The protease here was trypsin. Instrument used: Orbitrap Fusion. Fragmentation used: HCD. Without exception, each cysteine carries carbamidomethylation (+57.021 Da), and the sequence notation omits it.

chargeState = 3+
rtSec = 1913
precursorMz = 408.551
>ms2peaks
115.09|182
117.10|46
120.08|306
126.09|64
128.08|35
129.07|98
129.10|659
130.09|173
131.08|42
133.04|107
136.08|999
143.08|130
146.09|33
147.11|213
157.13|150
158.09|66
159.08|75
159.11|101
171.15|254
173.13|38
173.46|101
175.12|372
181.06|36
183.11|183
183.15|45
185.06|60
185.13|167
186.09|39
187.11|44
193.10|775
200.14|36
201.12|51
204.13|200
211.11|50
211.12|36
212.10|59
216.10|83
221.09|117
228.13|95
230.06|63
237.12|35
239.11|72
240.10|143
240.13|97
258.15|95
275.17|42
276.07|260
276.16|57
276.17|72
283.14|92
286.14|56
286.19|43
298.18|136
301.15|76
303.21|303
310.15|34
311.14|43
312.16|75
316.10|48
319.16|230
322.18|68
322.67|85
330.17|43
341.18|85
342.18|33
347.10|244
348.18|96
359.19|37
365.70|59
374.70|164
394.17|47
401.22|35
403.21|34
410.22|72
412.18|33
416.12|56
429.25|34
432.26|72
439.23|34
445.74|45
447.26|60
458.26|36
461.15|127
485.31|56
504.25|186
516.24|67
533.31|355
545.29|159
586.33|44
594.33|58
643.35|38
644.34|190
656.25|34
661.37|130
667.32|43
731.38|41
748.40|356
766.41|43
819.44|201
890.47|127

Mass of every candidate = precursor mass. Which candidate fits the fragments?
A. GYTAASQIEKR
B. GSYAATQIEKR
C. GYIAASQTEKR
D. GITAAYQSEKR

C; GYIAASQTEKR. Matched fragment ions of the b and y series: 4 for A, 3 for B, 12 for C and 3 for D.

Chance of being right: 0.99
What each peak is:
imm Y	136.08
a2	193.10
y1	175.12
y6	748.40
y4	533.31
y2	303.21
y7	819.44
y5-NH3	644.34
y6 2+	374.70
y5	661.37
y8	890.47
b2	221.09
int. TEK-H2O	341.18
y5-NH3 2+	322.67
y7 2+	410.22
y3	432.26
y5-H2O 2+	322.18
y1-NH3	158.09
y6-H2O 2+	365.70
y8 2+	445.74
y2-NH3	286.19
y6-NH3	731.38
y5-H2O	643.35
int. TEK	359.19
y7-H2O 2+	401.22